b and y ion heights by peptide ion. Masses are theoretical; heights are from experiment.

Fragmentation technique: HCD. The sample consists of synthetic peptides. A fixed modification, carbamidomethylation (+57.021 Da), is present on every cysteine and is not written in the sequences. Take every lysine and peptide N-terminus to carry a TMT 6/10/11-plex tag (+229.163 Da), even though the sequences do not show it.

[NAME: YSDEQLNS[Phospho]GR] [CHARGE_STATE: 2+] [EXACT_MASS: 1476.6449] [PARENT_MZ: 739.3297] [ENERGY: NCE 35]
No.,MZ,RA,annotation
1,175.119,0.42,y1
2,232.140,0.63,y2
3,393.234,0.40,b1
4,480.266,0.13,b2
5,595.292,1.00,b3
6,724.335,0.41,b4
7,852.394,0.47,b5
8,965.478,0.43,b6
9,1079.521,0.17,b7

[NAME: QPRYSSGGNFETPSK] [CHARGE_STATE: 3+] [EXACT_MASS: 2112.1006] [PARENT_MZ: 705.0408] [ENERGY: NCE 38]
No.,MZ,RA,annotation
1,120.081,0.19,F immonium
2,280.684,0.27,y3^2+
3,306.195,0.06,b3^2+
4,331.208,0.05,y4^2+
5,358.229,0.27,b1
6,376.276,0.36,y1
7,431.243,0.02,b5^2+
8,463.308,0.34,y2
9,503.269,0.02,b7^2+
10,531.780,0.04,b8^2+
11,560.361,1.00,y3
12,588.802,0.38,b9^2+
13,611.383,0.02,b3
14,661.408,0.32,y4
15,726.857,0.51,b11^2+
16,777.381,0.15,b12^2+
17,790.451,0.12,y5
18,869.423,0.03,b14^2+
19,878.447,0.14,y14^2+
20,937.519,0.03,y6
21,948.510,0.01,b6
22,1176.596,0.10,b9
23,1452.707,0.03,b11
24,1553.755,0.01,b12

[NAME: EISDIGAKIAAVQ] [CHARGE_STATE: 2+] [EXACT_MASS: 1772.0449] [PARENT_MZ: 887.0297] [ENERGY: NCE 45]
No.,MZ,RA,annotation
1,147.076,0.14,y1
2,246.145,0.04,y2
3,359.213,1.00,b1
4,472.297,0.18,b2
5,559.329,0.08,b3
6,636.882,0.17,b8^2+
7,674.356,0.59,b4
8,693.424,0.07,b9^2+
9,728.942,0.03,b10^2+
10,787.440,0.08,b5
11,844.461,0.15,b6
12,915.498,0.10,b7

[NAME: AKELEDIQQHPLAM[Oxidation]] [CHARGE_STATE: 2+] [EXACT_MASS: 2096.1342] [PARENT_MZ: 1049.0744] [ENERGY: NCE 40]
No.,MZ,RA,annotation
1,166.053,0.17,y1
2,237.090,0.37,y2
3,301.207,0.07,b1
4,350.174,0.06,y3
5,447.227,0.27,y4
6,584.286,0.01,y5
7,629.376,0.32,b7^2+
8,658.465,0.15,b2
9,693.406,0.65,b8^2+
10,757.435,0.41,b9^2+
11,787.508,0.25,b3
12,825.964,0.09,b10^2+
13,874.491,0.02,b11^2+
14,900.592,0.12,b4
15,1029.635,0.19,b5
16,1144.661,1.00,b6
17,1257.745,0.23,b7
18,1385.804,0.26,b8
19,1513.863,0.15,b9

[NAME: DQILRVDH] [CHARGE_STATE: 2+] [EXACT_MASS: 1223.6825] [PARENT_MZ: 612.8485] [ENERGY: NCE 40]
No.,MZ,RA,annotation
1,156.077,0.14,y1
2,271.104,0.07,y2
3,345.197,0.20,b1
4,370.172,0.03,y3
5,428.266,0.23,b5^2+
6,473.256,0.14,b2
7,477.800,0.06,b6^2+
8,535.314,1.00,b7^2+
9,586.340,0.24,b3
10,699.424,0.10,b4
11,855.525,0.03,b5
12,880.500,0.08,y7

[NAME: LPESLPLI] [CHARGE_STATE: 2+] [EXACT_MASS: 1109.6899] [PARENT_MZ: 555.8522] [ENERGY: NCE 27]
No.,MZ,RA,annotation
1,132.102,0.04,y1
2,245.186,0.05,y2
3,342.239,0.59,y3
4,569.350,0.02,b3
5,656.382,0.19,b4
6,769.466,1.00,b5
7,979.603,0.08,b7

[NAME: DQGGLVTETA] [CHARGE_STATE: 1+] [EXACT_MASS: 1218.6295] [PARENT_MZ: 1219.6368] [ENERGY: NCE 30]
No.,MZ,RA,annotation
1,191.103,0.01,y2
2,345.197,0.35,b1
3,421.193,0.01,y4
4,473.256,0.30,b2
5,530.277,0.17,b3
6,587.299,0.29,b4
7,700.383,0.87,b5
8,799.451,1.00,b6
9,875.447,0.04,y9
10,900.499,0.32,b7
11,1029.541,0.51,b8
12,1130.589,0.25,b9

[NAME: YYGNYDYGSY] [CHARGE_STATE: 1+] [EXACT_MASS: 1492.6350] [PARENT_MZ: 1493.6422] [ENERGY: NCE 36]
No.,MZ,RA,annotation
1,182.081,0.04,y1
2,269.113,0.03,y2
3,393.234,1.00,b1
4,556.297,0.42,b2
5,613.318,0.34,b3
6,727.361,0.54,b4
7,890.425,0.16,b5
8,1005.452,0.82,b6
9,1168.515,0.06,b7
10,1225.536,0.04,b8

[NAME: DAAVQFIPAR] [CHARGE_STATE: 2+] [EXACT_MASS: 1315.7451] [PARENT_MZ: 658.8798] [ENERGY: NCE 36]
No.,MZ,RA,annotation
1,175.119,1.00,y1
2,343.209,0.21,y3
3,345.197,0.30,b1
4,416.234,0.10,b2
5,456.293,0.03,y4
6,487.271,0.22,b3
7,586.340,0.25,b4
8,603.361,0.06,y5
9,714.398,0.36,b5
10,731.420,0.08,y6
11,830.488,0.08,y7
12,861.467,0.26,b6
13,901.525,0.08,y8
14,972.562,0.17,y9
15,974.551,0.15,b7